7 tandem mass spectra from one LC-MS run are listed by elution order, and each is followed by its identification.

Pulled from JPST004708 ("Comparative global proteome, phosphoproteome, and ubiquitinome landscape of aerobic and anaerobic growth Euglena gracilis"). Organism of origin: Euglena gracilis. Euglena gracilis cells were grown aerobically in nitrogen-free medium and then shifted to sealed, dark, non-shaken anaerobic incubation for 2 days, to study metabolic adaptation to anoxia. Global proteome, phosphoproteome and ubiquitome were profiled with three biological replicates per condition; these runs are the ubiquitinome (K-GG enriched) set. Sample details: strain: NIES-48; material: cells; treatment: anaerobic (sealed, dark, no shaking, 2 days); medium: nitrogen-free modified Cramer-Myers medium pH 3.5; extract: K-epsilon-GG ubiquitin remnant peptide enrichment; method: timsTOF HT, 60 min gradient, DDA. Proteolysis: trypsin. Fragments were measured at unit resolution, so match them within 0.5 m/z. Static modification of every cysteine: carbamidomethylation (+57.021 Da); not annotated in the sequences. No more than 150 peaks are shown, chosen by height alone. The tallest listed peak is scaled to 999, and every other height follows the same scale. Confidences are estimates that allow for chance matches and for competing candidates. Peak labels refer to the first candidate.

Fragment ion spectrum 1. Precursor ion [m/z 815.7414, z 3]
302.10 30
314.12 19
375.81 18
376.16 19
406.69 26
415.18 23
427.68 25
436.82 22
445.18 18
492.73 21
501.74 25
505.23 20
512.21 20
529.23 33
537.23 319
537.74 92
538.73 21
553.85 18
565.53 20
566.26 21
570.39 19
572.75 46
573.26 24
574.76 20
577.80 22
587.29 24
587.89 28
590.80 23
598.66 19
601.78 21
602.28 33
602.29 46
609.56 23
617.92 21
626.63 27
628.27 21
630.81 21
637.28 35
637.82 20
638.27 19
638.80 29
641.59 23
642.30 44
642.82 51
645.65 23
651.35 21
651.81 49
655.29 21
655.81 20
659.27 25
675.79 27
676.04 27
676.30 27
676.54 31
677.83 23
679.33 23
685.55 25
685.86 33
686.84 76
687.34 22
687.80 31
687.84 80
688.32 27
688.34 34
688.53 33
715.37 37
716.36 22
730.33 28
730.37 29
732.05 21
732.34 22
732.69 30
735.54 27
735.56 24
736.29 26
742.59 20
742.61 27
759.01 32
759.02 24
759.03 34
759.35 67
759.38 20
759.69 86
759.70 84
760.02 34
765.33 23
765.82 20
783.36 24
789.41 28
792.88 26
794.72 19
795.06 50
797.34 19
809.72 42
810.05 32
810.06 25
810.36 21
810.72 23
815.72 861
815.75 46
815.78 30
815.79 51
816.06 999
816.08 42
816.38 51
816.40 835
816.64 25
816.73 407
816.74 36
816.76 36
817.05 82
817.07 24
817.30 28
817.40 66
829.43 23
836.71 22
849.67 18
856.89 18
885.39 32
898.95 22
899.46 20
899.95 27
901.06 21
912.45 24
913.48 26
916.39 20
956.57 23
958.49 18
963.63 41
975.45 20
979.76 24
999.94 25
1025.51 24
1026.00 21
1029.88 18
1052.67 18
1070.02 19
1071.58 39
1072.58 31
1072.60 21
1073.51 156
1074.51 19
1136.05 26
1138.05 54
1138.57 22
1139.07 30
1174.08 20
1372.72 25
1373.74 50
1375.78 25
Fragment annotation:
y3 +SNR	376.16
y5 +PK[GG]	715.37
y6 +N	829.43
y8 +PM[Oxidation]	1073.51
y8++	537.23
y10++ +EA	637.28
y11++ +T	687.84
y19++	1138.05
b5	512.21
b10	1071.58
b12++ +TE	651.81
b13 +A	1372.72
b13++	686.84
b20++	1136.05
precursor-H2O+++	810.05
y5 iso1	716.36
b10 iso1	1072.58
y8 iso1	1074.51
Rank 1: VAPEDHPVLLTEAPM[Oxidation]NPK[GG]SNR
Confidence: 0.99

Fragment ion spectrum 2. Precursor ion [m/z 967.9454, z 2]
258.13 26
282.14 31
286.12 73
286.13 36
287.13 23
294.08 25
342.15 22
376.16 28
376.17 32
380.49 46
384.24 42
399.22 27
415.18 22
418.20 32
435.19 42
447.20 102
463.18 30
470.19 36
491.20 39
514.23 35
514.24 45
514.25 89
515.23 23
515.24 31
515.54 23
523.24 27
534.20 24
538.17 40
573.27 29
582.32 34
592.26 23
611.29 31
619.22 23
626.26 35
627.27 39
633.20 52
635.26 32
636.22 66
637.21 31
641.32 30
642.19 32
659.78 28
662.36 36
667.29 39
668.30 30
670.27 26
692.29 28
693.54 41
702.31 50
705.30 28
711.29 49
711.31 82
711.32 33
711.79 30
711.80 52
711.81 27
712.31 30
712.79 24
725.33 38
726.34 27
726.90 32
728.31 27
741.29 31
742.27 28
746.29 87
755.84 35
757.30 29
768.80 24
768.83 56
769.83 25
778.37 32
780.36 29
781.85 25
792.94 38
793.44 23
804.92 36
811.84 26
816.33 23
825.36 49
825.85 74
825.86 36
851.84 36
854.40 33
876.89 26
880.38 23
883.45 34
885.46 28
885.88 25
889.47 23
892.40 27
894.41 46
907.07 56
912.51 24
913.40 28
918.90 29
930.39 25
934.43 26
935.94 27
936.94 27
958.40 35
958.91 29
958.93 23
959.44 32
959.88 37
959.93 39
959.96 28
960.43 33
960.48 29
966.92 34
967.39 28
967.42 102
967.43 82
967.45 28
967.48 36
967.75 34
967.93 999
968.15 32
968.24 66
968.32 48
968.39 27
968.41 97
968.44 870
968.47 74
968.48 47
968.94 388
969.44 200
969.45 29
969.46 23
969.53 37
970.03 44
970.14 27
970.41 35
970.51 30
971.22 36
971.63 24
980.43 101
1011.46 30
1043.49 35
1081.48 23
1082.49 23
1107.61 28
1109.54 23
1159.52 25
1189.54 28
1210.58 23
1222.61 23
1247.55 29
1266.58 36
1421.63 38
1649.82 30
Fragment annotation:
y3 +NSR	376.17
y4 +A	447.20
y7 +IAM[Oxidation]	778.37
y9 +SD	980.43
y10 +T	1081.48
y11 +E	1210.58
y13 +PN	1421.63
y13++	711.31
y14++ +D	768.83
y15 +L	1649.82
y15++	825.36
b2 +VW	286.12
b3 +L	399.22
b4 +D	514.25
b5 +P	611.29
b6 +N	725.33
b7 +E	854.40
a2	258.13
precursor-H2O++	958.91
b4 iso1	515.23
Rank 1: VWLDPNETSDIAM[Oxidation]ANSR
Confidence: 0.99

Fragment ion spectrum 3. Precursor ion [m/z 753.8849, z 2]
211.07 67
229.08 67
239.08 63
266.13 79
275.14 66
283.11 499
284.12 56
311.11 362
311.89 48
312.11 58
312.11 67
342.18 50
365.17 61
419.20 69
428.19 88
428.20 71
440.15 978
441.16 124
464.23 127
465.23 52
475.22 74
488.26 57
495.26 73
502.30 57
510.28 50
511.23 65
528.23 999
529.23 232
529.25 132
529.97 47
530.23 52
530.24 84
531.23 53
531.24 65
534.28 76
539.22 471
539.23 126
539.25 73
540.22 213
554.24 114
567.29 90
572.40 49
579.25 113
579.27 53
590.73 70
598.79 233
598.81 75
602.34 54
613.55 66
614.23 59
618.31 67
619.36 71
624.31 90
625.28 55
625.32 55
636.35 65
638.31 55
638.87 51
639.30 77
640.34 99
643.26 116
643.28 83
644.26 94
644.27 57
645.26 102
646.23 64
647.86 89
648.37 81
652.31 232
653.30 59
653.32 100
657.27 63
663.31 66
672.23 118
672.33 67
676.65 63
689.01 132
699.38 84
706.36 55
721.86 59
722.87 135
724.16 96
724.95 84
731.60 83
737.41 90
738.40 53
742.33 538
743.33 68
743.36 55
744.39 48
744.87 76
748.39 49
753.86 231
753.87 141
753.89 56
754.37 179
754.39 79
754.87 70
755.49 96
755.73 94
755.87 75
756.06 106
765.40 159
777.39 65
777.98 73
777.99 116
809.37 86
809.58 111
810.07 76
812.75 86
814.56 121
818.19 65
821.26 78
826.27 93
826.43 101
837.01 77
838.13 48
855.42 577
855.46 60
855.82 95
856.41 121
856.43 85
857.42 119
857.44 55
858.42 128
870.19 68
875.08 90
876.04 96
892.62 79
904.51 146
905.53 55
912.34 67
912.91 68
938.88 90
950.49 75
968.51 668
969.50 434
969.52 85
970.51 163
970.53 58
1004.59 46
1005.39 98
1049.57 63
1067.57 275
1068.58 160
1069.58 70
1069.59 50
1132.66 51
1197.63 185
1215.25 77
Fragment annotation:
y2 +HK	284.12
y4 +PM[Oxidation]	528.23
y5 +D	643.26
y6 +V	742.33
y7 +L	855.42
y7++	428.19
y8 +I	968.51
y9 +V	1067.57
y10++ +E	598.79
b2 +YF	311.11
b3 +E	440.15
b4 +V	539.22
b5 +I	652.31
b6 +L	765.40
y2-H2O	266.13
y4-H2O	510.28
y8-H2O	950.49
y9-H2O	1049.57
a2	283.11
a5	624.31
a6	737.41
b3 iso1	441.16
y4 iso1	529.23
b5 iso1	653.30
y6 iso1	743.33
y8 iso1	969.50
y9 iso1	1068.58
Rank 1: YFEVILVDPM[Oxidation]HK
Confidence: 0.99

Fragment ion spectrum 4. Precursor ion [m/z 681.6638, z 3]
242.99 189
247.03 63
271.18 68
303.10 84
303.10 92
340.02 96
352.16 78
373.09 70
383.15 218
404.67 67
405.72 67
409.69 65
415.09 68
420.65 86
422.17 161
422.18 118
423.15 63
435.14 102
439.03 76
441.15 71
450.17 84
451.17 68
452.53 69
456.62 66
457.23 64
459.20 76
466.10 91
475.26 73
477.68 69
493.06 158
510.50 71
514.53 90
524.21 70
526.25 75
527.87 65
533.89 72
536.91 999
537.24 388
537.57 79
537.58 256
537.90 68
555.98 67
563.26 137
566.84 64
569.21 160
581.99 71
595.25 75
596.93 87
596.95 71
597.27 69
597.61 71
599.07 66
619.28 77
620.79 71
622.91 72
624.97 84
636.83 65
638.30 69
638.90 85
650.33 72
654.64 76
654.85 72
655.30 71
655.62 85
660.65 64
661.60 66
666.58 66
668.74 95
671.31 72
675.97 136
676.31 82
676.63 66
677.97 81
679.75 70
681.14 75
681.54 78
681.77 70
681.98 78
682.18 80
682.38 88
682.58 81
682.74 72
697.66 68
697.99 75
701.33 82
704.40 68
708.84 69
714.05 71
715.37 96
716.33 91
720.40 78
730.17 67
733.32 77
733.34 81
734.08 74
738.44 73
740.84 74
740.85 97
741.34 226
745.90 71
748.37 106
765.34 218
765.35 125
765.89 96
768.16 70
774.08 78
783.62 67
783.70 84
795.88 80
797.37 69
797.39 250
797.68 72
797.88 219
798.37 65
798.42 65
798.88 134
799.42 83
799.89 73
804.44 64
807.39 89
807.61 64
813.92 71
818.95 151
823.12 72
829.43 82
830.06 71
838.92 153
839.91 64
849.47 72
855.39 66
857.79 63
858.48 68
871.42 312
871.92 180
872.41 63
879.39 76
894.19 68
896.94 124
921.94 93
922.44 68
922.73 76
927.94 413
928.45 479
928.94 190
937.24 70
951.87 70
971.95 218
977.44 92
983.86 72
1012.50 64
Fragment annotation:
y3 +M[Oxidation]M[Oxidation]K	441.15
y4 +Q	569.21
y6 +PV	765.34
y7 +N	879.39
y12++	740.85
y13++ +L	797.39
y14++ +F	871.42
y15++ +N	928.45
b3 +TSN	303.10
b4 +F	450.17
b5 +L	563.26
b7 +GL	733.34
b7-H2O	715.37
precursor-H2O+++	675.97
Rank 1: TSNFLGLHFFNPVQM[Oxidation]M[Oxidation]K
Confidence: 0.99

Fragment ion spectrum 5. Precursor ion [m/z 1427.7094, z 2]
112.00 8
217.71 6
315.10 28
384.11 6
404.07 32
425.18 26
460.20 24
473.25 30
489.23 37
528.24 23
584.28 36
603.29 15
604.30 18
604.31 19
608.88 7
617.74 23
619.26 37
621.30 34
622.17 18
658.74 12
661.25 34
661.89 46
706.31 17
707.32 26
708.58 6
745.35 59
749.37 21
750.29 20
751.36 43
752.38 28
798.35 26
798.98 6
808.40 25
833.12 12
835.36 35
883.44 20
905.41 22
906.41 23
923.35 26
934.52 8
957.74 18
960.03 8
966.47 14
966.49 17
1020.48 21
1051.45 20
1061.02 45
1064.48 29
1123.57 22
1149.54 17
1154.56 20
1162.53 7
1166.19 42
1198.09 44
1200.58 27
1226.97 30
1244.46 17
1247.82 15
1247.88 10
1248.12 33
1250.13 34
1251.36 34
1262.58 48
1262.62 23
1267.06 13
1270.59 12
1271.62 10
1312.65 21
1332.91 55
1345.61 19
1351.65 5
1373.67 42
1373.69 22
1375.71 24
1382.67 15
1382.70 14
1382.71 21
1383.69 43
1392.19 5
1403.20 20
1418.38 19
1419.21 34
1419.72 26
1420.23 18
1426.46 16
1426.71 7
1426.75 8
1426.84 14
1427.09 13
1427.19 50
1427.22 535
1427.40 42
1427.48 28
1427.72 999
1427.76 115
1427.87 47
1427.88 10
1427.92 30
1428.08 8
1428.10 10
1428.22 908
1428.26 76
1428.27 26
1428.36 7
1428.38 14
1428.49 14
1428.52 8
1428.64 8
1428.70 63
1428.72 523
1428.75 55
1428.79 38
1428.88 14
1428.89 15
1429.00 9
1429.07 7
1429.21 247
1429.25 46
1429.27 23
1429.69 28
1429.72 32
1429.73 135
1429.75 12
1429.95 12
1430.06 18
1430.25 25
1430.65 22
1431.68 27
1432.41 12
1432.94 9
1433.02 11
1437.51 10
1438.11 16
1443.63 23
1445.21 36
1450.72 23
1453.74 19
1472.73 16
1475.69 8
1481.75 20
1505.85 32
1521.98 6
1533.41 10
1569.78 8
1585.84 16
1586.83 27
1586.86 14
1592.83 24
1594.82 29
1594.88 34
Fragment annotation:
y4	404.07
y6 +EA	604.31
y7 +F	751.36
y8 +G	808.40
y10 +TG	966.49
y12 +ST	1154.56
y14 +ID	1382.71
y15 +V	1481.75
y16 +L	1594.88
y25++	1198.09
b4	460.20
b14	1373.67
b15 +V	1472.73
b16 +I	1585.84
a5	489.23
Rank 1: NMITGTSQADAAVLVIDSTTGGFEAGISK
Confidence: 0.90

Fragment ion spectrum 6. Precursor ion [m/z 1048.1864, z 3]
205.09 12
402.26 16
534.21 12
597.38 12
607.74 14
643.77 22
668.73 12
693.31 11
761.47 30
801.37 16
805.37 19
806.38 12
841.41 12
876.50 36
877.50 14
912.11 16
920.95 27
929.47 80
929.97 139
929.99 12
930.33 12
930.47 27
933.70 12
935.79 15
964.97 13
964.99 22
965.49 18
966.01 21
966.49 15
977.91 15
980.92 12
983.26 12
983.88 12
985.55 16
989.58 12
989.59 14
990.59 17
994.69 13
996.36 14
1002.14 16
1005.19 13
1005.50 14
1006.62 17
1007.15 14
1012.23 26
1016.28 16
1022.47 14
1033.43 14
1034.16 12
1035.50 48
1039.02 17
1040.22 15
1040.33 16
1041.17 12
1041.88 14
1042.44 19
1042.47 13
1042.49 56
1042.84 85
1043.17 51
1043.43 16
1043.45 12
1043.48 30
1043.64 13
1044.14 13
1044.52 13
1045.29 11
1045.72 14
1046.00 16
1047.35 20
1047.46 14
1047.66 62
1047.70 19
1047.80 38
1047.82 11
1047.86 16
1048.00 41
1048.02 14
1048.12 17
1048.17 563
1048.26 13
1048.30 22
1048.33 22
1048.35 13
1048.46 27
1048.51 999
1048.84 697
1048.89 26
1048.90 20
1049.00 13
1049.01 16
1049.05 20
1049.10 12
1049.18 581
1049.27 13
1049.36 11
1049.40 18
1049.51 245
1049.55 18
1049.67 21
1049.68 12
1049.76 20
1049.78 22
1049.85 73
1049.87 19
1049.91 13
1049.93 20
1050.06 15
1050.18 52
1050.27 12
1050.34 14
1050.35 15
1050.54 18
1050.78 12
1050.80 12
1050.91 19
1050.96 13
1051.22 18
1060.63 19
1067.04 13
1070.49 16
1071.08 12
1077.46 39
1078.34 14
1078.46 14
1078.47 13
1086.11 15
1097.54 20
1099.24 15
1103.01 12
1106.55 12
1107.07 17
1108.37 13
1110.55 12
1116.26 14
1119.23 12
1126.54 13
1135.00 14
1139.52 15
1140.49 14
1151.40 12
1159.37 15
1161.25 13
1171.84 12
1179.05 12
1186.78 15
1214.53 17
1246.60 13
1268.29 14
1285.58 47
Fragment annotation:
y4	402.26
y7 +FVI	761.47
y8 +D	876.50
y9 +L	989.59
y10 +A	1060.63
y17++	929.97
y18++ +A	964.99
y20++ +GF	1067.04
b13	1214.53
b14 +A	1285.58
b17++ +PNL	805.37
b22++	1077.46
y8 iso1	877.50
Rank 1: AGHVTSVGDEGGFAPNLDNDEALDFVIAAIK
Confidence: 0.90

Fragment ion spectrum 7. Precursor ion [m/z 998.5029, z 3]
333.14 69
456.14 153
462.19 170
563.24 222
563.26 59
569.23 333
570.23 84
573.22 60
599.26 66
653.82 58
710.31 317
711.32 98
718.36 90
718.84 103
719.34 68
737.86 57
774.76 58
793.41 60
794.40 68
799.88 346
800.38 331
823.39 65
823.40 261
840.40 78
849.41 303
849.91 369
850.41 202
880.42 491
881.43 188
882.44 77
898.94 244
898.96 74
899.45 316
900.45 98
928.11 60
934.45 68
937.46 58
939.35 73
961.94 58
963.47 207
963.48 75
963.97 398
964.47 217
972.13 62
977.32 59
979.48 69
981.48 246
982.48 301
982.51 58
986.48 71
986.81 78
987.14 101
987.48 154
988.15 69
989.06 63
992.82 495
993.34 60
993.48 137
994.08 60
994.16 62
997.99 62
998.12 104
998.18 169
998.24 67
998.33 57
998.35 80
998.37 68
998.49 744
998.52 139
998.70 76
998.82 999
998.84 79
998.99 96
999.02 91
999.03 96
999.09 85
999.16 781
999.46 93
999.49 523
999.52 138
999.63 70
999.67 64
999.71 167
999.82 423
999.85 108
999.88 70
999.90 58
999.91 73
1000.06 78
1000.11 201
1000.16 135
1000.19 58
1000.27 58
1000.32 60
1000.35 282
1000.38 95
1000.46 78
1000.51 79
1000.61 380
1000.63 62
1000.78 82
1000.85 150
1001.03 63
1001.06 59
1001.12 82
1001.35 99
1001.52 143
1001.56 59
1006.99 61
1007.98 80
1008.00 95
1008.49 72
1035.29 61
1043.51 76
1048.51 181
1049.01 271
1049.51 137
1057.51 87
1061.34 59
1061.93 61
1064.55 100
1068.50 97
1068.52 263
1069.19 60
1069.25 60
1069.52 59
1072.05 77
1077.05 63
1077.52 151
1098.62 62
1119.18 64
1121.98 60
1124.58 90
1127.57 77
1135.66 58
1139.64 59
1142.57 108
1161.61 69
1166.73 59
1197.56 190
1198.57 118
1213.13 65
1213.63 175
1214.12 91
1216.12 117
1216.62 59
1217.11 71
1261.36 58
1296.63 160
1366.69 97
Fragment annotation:
y3 +ADK	333.14
y4 +E	462.19
y5 +T	563.24
y6 +F	710.31
y7 +L	823.40
y8 +G	880.42
y9 +T	981.48
y10 +S	1068.52
y11 +E	1197.56
y12 +V	1296.63
y22++	1213.13
b4	456.14
b5 +L	569.23
b13++	718.36
b14++ +Y	799.88
b15++ +V	849.91
b16++ +V	899.45
b17++ +E	963.97
b18++ +S	1006.99
b19++ +T	1057.51
b21++ +GL	1142.57
b22++ +F	1216.12
b25++ +TEA	1366.69
precursor-H2O+++	992.82
b5 iso1	570.23
y6 iso1	711.32
y8 iso1	881.43
y11 iso1	1198.57
Rank 1: NPEDLPWGKLGVEYVVESTGLFTEADK
Confidence: 0.99